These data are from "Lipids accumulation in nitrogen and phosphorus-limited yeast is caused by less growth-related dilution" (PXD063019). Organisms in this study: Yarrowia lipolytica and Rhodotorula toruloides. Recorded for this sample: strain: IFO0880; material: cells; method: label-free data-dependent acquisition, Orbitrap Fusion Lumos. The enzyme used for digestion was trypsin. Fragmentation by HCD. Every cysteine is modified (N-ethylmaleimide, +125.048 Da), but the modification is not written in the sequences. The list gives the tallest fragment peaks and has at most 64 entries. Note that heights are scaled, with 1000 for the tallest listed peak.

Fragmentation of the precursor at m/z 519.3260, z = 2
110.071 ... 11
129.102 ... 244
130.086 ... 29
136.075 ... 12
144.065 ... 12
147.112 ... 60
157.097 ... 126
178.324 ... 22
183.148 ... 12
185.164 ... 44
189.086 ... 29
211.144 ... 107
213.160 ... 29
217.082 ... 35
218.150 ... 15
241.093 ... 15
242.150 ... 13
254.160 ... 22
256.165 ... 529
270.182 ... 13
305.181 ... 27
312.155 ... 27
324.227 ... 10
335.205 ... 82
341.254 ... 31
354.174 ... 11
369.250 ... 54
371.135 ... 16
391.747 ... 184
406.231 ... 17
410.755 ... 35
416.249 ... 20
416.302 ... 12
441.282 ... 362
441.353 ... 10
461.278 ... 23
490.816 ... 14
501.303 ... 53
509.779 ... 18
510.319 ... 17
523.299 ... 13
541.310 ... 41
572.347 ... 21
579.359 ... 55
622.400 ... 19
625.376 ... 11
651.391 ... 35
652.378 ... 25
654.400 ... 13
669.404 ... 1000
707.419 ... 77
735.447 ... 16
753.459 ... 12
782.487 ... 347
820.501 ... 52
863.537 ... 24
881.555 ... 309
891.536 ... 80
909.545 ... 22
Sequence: GVVLPRPTAK
Posterior probability: 99%
Formula: C47H84N14O12; Intensity explained: 86%; Measured neutral mass: 1036.637 Da
Matched peaks:
- y1 +K, 147.11
- y2 +A, 218.15
- y4 +PT, 416.25
- y5 +R, 572.35
- y6 +P, 669.40
- y6^2, 335.21
- y7 +L, 782.49
- y7^2, 391.75
- y8 +V, 881.56
- y8^2, 441.28
- y9^2 +V, 490.82
- b2 +GV, 157.10
- b3 +V, 256.17
- b4 +L, 369.25
- b6 +PR, 622.40
- b8 +PT, 820.50
- b8^2, 410.76
- b9 +A, 891.54
- y1-NH3, 130.09
- y6-H2O, 651.39
- y6-NH3, 652.38
- y8-H2O, 863.54
- a2, 129.10
- a4, 341.25
- precursor-H2O^2, 510.32
- internal-LP-CO, 183.15
- internal-VL-CO, 185.16
- internal-LP, 211.14
- internal-VL, 213.16
- internal-PR, 254.16
- internal-PRPTA, 523.30